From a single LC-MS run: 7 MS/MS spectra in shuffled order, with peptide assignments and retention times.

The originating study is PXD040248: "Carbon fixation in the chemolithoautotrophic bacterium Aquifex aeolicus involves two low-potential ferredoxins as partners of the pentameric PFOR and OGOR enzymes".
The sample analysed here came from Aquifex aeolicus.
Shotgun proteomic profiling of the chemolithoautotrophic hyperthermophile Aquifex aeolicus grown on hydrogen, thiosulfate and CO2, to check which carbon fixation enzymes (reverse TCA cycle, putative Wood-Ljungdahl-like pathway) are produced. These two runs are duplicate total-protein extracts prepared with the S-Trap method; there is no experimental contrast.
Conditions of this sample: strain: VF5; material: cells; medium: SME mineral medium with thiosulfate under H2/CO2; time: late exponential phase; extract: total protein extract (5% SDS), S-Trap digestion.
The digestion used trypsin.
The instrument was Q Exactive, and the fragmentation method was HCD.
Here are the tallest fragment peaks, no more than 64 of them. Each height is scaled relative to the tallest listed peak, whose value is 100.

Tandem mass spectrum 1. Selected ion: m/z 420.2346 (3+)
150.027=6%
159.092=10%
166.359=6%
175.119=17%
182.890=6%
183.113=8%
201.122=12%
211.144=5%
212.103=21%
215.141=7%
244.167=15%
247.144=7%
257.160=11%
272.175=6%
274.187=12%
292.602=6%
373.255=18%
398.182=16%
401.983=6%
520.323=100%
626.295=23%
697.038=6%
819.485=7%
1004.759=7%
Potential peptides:
* LDPNWIFVVR | 0.99
Fragment matches:
150.027=6% unassigned
159.092=10% imm. W
166.359=6% unassigned
175.119=17% y1
182.890=6% unassigned
183.113=8% unassigned
201.122=12% a2
211.144=5% unassigned
212.103=21% PN internal
215.141=7% unassigned
244.167=15% unassigned
247.144=7% FV internal
257.160=11% y2-NH3
272.175=6% unassigned
274.187=12% y2
292.602=6% unassigned
373.255=18% y3
398.182=16% PNW internal
401.983=6% unassigned
520.323=100% y4
626.295=23% b5
697.038=6% unassigned
819.485=7% y6
1004.759=7% unassigned
RT: 135.1 min

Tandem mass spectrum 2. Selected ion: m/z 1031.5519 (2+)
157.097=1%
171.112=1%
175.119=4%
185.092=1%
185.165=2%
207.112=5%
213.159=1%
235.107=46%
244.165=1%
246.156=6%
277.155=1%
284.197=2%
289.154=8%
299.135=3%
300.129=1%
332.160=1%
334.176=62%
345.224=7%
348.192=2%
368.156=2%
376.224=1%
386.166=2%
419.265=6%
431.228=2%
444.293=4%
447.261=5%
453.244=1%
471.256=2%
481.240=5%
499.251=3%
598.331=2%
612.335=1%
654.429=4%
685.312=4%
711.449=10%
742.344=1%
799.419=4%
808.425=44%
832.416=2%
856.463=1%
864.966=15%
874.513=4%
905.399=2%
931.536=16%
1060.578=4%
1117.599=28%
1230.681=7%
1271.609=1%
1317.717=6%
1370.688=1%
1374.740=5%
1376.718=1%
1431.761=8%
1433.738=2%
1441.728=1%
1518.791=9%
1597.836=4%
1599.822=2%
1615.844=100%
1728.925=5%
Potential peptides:
* YAVLPSGGSIGEGYGPIVVAR | 0.99
Fragment matches:
157.097=1% PS-CO internal
171.112=1% AV internal
175.119=4% y1
185.092=1% PS internal
185.165=2% VL-CO internal
207.112=5% a2
213.159=1% VL internal
235.107=46% b2
244.165=1% unassigned
246.156=6% y2
277.155=1% unassigned
284.197=2% AVL internal
289.154=8% unassigned
299.135=3% PSGG internal
300.129=1% unassigned
332.160=1% unassigned
334.176=62% b3
345.224=7% y3
348.192=2% unassigned
368.156=2% unassigned
376.224=1% unassigned
386.166=2% PSGGS internal
419.265=6% a4
431.228=2% YGPI internal
444.293=4% y4
447.261=5% b4
453.244=1% unassigned
471.256=2% unassigned
481.240=5% unassigned
499.251=3% PSGGSI internal
598.331=2% unassigned
612.335=1% unassigned
654.429=4% y6
685.312=4% unassigned
711.449=10% y7
742.344=1% unassigned
799.419=4% y17-H2O++
808.425=44% y17++
832.416=2% b9
856.463=1% unassigned
864.966=15% y18++
874.513=4% y8
905.399=2% unassigned
931.536=16% y9
1060.578=4% y10
1117.599=28% y11
1230.681=7% y12
1271.609=1% unassigned
1317.717=6% y13
1370.688=1% unassigned
1374.740=5% y14
1376.718=1% unassigned
1431.761=8% y15
1433.738=2% unassigned
1441.728=1% unassigned
1518.791=9% y16
1597.836=4% y17-H2O
1599.822=2% unassigned
1615.844=100% y17
1728.925=5% y18
RT: 130.0 min

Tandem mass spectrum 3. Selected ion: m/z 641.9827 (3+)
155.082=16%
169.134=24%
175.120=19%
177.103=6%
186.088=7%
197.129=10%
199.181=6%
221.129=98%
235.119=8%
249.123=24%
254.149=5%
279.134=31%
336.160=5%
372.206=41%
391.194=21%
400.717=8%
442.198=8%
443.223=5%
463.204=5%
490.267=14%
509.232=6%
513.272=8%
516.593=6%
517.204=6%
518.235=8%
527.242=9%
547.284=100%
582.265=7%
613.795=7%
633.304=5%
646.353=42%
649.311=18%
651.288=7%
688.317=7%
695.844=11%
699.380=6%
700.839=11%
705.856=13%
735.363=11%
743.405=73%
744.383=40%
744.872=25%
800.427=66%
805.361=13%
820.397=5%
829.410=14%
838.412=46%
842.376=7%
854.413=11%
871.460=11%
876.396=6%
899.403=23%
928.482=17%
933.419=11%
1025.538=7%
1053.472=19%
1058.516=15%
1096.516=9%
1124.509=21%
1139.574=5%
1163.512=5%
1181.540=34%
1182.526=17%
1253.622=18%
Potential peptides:
* TFSTPHGGGGPGAGPVGVSER | 0.99
Fragment matches:
155.082=16% GP internal
169.134=24% PV-CO internal
175.120=19% y1
177.103=6% unassigned
186.088=7% GAG internal
197.129=10% PV internal
199.181=6% unassigned
221.129=98% a2
235.119=8% PH internal
249.123=24% b2
254.149=5% GPV internal
279.134=31% unassigned
336.160=5% b3
372.206=41% y7++
391.194=21% y3
400.717=8% y8++
442.198=8% unassigned
443.223=5% unassigned
463.204=5% PHGGGG internal
490.267=14% y4
509.232=6% unassigned
513.272=8% y11++
516.593=6% unassigned
517.204=6% unassigned
518.235=8% b12-H2O++
527.242=9% b12++
547.284=100% y5
582.265=7% b14-H2O++
613.795=7% unassigned
633.304=5% unassigned
646.353=42% y6
649.311=18% unassigned
651.288=7% unassigned
688.317=7% unassigned
695.844=11% y16++
699.380=6% unassigned
700.839=11% unassigned
705.856=13% unassigned
735.363=11% y17-H2O++
743.405=73% y7
744.383=40% unassigned
744.872=25% unassigned
800.427=66% y8
805.361=13% unassigned
820.397=5% unassigned
829.410=14% y19-H2O++
838.412=46% y19++
842.376=7% b9
854.413=11% unassigned
871.460=11% y9
876.396=6% unassigned
899.403=23% b10
928.482=17% y10
933.419=11% unassigned
1025.538=7% y11
1053.472=19% b12
1058.516=15% unassigned
1096.516=9% a13
1124.509=21% b13
1139.574=5% y13
1163.512=5% b14-H2O
1181.540=34% b14
1182.526=17% unassigned
1253.622=18% y15
RT: 62.6 min

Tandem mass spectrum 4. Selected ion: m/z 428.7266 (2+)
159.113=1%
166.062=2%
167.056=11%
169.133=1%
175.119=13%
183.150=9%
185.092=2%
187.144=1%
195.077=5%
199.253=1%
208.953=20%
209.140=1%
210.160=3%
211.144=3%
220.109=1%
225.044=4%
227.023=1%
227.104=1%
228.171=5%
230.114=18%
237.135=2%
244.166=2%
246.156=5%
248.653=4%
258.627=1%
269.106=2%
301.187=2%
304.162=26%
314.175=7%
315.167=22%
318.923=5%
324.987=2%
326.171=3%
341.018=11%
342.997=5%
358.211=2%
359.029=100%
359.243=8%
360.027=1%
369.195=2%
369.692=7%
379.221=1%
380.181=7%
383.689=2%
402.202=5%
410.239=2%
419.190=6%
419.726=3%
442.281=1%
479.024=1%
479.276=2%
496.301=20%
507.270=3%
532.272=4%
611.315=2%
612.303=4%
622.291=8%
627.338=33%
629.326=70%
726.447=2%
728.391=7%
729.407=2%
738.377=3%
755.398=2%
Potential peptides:
* TQMHLAR | 0.99
Fragment matches:
159.113=1% unassigned
166.062=2% unassigned
167.056=11% unassigned
169.133=1% unassigned
175.119=13% y1
183.150=9% unassigned
185.092=2% unassigned
187.144=1% unassigned
195.077=5% unassigned
199.253=1% unassigned
208.953=20% unassigned
209.140=1% unassigned
210.160=3% unassigned
211.144=3% unassigned
220.109=1% unassigned
225.044=4% unassigned
227.023=1% unassigned
227.104=1% unassigned
228.171=5% unassigned
230.114=18% b2
237.135=2% unassigned
244.166=2% unassigned
246.156=5% y2
248.653=4% y4++
258.627=1% unassigned
269.106=2% unassigned
301.187=2% unassigned
304.162=26% unassigned
314.175=7% y5++
315.167=22% unassigned
318.923=5% unassigned
324.987=2% unassigned
326.171=3% unassigned
341.018=11% unassigned
342.997=5% unassigned
358.211=2% unassigned
359.029=100% unassigned
359.243=8% y3
360.027=1% unassigned
369.195=2% unassigned
369.692=7% y6-NH3++
379.221=1% unassigned
380.181=7% unassigned
383.689=2% unassigned
402.202=5% unassigned
410.239=2% unassigned
419.190=6% unassigned
419.726=3% p-H2O++
442.281=1% unassigned
479.024=1% unassigned
479.276=2% y4-NH3
496.301=20% y4
507.270=3% unassigned
532.272=4% unassigned
611.315=2% unassigned
612.303=4% unassigned
622.291=8% unassigned
627.338=33% y5
629.326=70% unassigned
726.447=2% unassigned
728.391=7% unassigned
729.407=2% unassigned
738.377=3% y6-NH3
755.398=2% y6
RT: 14.2 min

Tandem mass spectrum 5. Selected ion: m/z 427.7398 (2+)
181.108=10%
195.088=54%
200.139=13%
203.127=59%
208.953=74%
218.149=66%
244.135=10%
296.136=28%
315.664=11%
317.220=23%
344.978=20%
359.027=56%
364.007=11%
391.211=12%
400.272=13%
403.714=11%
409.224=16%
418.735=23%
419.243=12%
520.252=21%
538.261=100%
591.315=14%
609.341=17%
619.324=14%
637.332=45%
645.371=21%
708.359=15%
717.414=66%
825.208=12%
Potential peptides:
* HGTIEVAK | 0.99
Fragment matches:
181.108=10% unassigned
195.088=54% b2
200.139=13% y2-H2O
203.127=59% unassigned
208.953=74% unassigned
218.149=66% y2
244.135=10% unassigned
296.136=28% b3
315.664=11% unassigned
317.220=23% y3
344.978=20% unassigned
359.027=56% unassigned
364.007=11% unassigned
391.211=12% b4-H2O
400.272=13% unassigned
403.714=11% unassigned
409.224=16% b4
418.735=23% p-H2O++
419.243=12% unassigned
520.252=21% b5-H2O
538.261=100% b5
591.315=14% unassigned
609.341=17% unassigned
619.324=14% b6-H2O
637.332=45% b6
645.371=21% unassigned
708.359=15% b7
717.414=66% y7
825.208=12% unassigned
RT: 12.6 min

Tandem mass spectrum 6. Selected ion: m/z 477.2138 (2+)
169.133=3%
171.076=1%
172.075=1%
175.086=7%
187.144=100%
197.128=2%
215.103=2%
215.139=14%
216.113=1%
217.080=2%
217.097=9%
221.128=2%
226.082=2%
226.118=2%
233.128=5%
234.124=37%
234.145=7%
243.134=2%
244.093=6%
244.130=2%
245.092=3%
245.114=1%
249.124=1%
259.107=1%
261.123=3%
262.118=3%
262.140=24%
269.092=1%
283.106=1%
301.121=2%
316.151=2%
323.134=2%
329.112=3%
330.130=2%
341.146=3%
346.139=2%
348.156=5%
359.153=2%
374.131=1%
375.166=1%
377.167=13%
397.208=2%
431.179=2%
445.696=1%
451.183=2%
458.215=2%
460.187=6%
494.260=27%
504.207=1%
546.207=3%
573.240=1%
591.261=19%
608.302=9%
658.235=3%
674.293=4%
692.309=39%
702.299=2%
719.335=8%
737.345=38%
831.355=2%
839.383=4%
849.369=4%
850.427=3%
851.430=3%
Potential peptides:
* NFTDVDDK | 0.99
Fragment matches:
169.133=3% unassigned
171.076=1% unassigned
172.075=1% unassigned
175.086=7% unassigned
187.144=100% unassigned
197.128=2% unassigned
215.103=2% unassigned
215.139=14% unassigned
216.113=1% unassigned
217.080=2% unassigned
217.097=9% unassigned
221.128=2% unassigned
226.082=2% unassigned
226.118=2% unassigned
233.128=5% unassigned
234.124=37% a2
234.145=7% unassigned
243.134=2% unassigned
244.093=6% unassigned
244.130=2% y2-H2O
245.092=3% b2-NH3
245.114=1% y2-NH3
249.124=1% unassigned
259.107=1% unassigned
261.123=3% unassigned
262.118=3% b2
262.140=24% y2
269.092=1% unassigned
283.106=1% unassigned
301.121=2% unassigned
316.151=2% TDV internal
323.134=2% unassigned
329.112=3% unassigned
330.130=2% DVD internal
341.146=3% unassigned
346.139=2% b3-NH3
348.156=5% unassigned
359.153=2% y3-H2O
374.131=1% unassigned
375.166=1% unassigned
377.167=13% y3
397.208=2% unassigned
431.179=2% TDVD internal
445.696=1% unassigned
451.183=2% unassigned
458.215=2% unassigned
460.187=6% b4-H2O
494.260=27% unassigned
504.207=1% unassigned
546.207=3% unassigned
573.240=1% unassigned
591.261=19% y5
608.302=9% unassigned
658.235=3% unassigned
674.293=4% y6-H2O
692.309=39% y6
702.299=2% unassigned
719.335=8% unassigned
737.345=38% unassigned
831.355=2% unassigned
839.383=4% y7
849.369=4% unassigned
850.427=3% unassigned
851.430=3% unassigned
Another precursor seems to contribute: TIENPYSK [z=2] - 215.139 is b2; 234.145 is y2; 397.208 is y3; 494.260 is y4; 608.302 is y5; 737.345 is y6; 850.427 is y7
RT: 34.0 min

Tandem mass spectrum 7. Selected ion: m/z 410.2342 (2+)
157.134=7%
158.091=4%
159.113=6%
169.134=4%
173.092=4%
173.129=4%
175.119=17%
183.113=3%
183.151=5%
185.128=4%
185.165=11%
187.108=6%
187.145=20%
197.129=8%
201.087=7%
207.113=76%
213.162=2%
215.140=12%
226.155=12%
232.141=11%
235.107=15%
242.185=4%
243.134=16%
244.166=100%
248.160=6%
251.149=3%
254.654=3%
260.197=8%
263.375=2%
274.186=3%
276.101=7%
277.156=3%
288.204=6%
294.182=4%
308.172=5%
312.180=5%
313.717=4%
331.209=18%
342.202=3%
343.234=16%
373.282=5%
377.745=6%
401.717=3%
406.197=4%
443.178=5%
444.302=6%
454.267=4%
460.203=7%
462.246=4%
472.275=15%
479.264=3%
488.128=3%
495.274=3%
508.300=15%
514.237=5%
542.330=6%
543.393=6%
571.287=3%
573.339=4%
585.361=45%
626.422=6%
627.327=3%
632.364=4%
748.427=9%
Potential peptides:
* AYLEVPK | 0.99
Fragment matches:
157.134=7% unassigned
158.091=4% unassigned
159.113=6% unassigned
169.134=4% VP-CO internal
173.092=4% unassigned
173.129=4% unassigned
175.119=17% unassigned
183.113=3% unassigned
183.151=5% unassigned
185.128=4% unassigned
185.165=11% unassigned
187.108=6% unassigned
187.145=20% unassigned
197.129=8% VP internal
201.087=7% unassigned
207.113=76% a2
213.162=2% unassigned
215.140=12% LE-CO internal
226.155=12% y2-H2O
232.141=11% unassigned
235.107=15% b2
242.185=4% unassigned
243.134=16% LE internal
244.166=100% y2
248.160=6% unassigned
251.149=3% unassigned
254.654=3% unassigned
260.197=8% unassigned
263.375=2% unassigned
274.186=3% unassigned
276.101=7% unassigned
277.156=3% YL internal
288.204=6% unassigned
294.182=4% unassigned
308.172=5% unassigned
312.180=5% unassigned
313.717=4% unassigned
331.209=18% unassigned
342.202=3% LEV internal
343.234=16% y3
373.282=5% unassigned
377.745=6% unassigned
401.717=3% p-NH3++
406.197=4% YLE internal
443.178=5% unassigned
444.302=6% unassigned
454.267=4% y4-H2O
460.203=7% unassigned
462.246=4% unassigned
472.275=15% y4
479.264=3% unassigned
488.128=3% unassigned
495.274=3% unassigned
508.300=15% unassigned
514.237=5% unassigned
542.330=6% unassigned
543.393=6% unassigned
571.287=3% unassigned
573.339=4% unassigned
585.361=45% y5
626.422=6% unassigned
627.327=3% unassigned
632.364=4% unassigned
748.427=9% y6
RT: 59.7 min